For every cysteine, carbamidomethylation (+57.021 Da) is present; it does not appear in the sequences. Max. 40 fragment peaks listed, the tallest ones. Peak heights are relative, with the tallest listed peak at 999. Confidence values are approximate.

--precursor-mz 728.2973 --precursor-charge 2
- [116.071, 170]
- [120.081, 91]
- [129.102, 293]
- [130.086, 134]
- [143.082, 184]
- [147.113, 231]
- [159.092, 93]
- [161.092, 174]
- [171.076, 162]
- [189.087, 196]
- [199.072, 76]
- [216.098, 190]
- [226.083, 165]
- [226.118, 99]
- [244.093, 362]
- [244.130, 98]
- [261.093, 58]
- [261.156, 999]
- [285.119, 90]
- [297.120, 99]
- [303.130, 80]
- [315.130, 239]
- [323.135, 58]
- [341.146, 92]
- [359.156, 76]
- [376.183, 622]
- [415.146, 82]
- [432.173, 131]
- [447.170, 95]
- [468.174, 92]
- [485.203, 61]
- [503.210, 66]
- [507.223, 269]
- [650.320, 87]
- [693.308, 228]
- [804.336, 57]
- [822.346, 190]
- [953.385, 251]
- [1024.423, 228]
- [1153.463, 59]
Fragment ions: y2 261.156, y3 376.183, internal-NE 244.093, y1-18 129.102, y4 507.223, y7 953.385, internal-NEA 315.130, y1 147.113, y5 693.308, y8 1024.423, b2 189.087, internal-TN 216.098, y6 822.346, a2 161.092, internal-NE-18 226.083, b2-18 171.076, y1-17 130.086, b4 432.173, internal-NEA-18 297.120, y2-17 244.130, internal-MEW 447.170, Imm-W 159.092, b3-18 285.119, b4-17 415.146, b3 303.130, y3-17 359.156, b5 503.210, b5-18 485.203, y9 1153.463, y6-18 804.336
Best match: STNEAMEWMN(+0.98)NK
Estimated confidence: 95%
Close rivals: -
Modifications: deamidation on N10; Backbone bonds with an ion: 10 of 11; Protein's organism: Homo sapiens; Observed mass: 1454.580 Da; Order not shown by the fragments: S1-T2

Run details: The sample originates from Homo sapiens. The sample: method: Q Exactive, LC-MS/MS. Enzyme used for proteolysis: trypsin. Ion dissociation was performed by HCD.